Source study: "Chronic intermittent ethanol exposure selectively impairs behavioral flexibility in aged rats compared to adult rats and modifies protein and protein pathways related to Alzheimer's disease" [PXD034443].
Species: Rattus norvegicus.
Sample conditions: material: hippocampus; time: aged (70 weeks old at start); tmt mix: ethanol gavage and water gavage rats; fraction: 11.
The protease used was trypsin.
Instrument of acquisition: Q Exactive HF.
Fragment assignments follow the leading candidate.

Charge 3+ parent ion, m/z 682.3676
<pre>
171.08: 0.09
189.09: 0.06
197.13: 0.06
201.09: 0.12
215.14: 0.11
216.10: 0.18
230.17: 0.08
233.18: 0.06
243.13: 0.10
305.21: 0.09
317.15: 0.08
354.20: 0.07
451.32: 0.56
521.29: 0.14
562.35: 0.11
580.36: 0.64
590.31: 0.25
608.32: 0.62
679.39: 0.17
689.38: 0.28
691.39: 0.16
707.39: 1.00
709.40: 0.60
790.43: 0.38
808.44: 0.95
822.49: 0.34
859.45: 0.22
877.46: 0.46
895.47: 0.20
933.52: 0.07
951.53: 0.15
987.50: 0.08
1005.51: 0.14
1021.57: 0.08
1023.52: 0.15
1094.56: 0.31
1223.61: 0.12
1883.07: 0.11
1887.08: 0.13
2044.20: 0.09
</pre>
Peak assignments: b_4 = 707.39, b_5 = 808.44, y_2 = 580.36, b_3 = 608.32, y_3 = 709.40, y_1 = 451.32, b_6-H2O = 877.46, b_5-H2O = 790.43, y_4 = 822.49, b_8 = 1094.56, b_4-H2O = 689.38, b_3-H2O = 590.31, b_6 = 895.47, int. SQ = 216.10, a_4 = 679.39, y_3-H2O = 691.39, b_7 = 1023.52, y_5 = 951.53, b_2 = 521.29, b_7-H2O = 1005.51, int. AE = 201.09, b_9 = 1223.61, y_2-H2O = 562.35, int. EL-CO = 215.14, int. EL = 243.13, tag ion = 305.21, int. TS-H2O = 171.08, int. TSQ = 317.15, y_5-H2O = 933.52, int. TS = 189.09
Proposed peptides: {"[TMTpro]-SESVTSQAELEEK[TMTpro]": "99%"}
Mods: a TMTpro tag on the N-terminus and a TMTpro tag on K13; Formula: C74[13C]14H147N17[15N]4O33; Theoretical neutral mass: 2044.0821 Da; Precursor error: -0.6 ppm; Explained intensity: 90%; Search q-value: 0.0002; Precursor neutral mass: 2044.081 Da